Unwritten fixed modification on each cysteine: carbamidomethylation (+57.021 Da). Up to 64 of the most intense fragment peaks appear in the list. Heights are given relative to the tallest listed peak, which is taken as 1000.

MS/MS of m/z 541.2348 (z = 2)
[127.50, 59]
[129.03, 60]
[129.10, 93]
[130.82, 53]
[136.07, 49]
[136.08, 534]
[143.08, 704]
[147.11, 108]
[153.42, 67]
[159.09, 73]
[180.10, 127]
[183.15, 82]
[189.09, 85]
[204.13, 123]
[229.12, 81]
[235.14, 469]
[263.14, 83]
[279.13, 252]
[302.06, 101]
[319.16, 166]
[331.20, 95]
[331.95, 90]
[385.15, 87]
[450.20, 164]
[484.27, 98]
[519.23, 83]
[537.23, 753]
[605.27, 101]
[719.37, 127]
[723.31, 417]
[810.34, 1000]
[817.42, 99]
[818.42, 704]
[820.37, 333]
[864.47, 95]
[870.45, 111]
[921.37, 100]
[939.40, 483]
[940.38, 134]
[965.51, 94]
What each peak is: 147.11 is y1 | 204.13 is y2 | 319.16 is y3 | 450.20 is y4 | 537.23 is y5 | 723.31 is y6 | 810.34 is y7 | 939.40 is y8 | 143.08 is b2 | 129.10 is y1-H2O | 519.23 is y5-H2O | 921.37 is y8-H2O | 159.09 is Imm-W
Peptide matches:
1) AAESWSMDGK (prob. 99%)
Modifications: none; Formula: C45H68N12O17S; Precursor error: +0.4 ppm; Source protein: peptidylprolyl isomerase (LOC113493388, A0A7E5VFS7); Residues: 246-255; Order taken from the database: none

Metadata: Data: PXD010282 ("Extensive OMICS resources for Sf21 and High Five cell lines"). Organisms in this study: Spodoptera frugiperda and Trichoplusia ni. Sample details: strain: High Five; material: cells; extract: tryptic peptides, high pH reversed-phase prefractionated; method: MaxQuant Andromeda peak list, HCD FTMS. Digested with trypsin. Fragment m/z values are singly charged equivalents where a charge could be assigned, and as recorded otherwise.